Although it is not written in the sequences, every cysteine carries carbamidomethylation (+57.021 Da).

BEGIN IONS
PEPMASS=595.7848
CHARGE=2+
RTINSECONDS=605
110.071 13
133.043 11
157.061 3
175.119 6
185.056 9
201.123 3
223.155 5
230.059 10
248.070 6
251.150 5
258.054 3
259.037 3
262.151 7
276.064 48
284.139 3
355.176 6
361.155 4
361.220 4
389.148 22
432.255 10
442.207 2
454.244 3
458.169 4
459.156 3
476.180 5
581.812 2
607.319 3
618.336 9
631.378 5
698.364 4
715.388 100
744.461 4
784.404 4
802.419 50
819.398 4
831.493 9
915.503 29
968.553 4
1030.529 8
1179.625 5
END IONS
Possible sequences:
#1 CDLSPWAVSR: confident
PTMs: only the fixed ones; Precursor mass error: +0.0 ppm; Matched intensity: 80%; Bond coverage: 9 of 9
Assignments:
175.119,y(1)
262.151,y(2)
361.220,y(3)
432.255,y(4)
618.336,y(5)
715.388,y(6)
802.419,y(7)
915.503,y(8)
1030.529,y(9)
276.064,b(2)
389.148,b(3)
476.180,b(4)
698.364,y(6)-NH3
784.404,y(7)-H2O
258.054,b(2)-H2O
458.169,b(4)-H2O
133.043,a(1)
248.070,a(2)
361.155,a(3)
201.123,int(LS)
284.139,int(PW)
355.176,int(PWA)
442.207,int(SPWA)
454.244,int(PWAV)

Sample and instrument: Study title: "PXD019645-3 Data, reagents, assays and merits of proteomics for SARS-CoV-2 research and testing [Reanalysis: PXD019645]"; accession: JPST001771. Sample conditions: material: cells. Enzyme: trypsin. The instrument in this experiment was Orbitrap Fusion Lumos.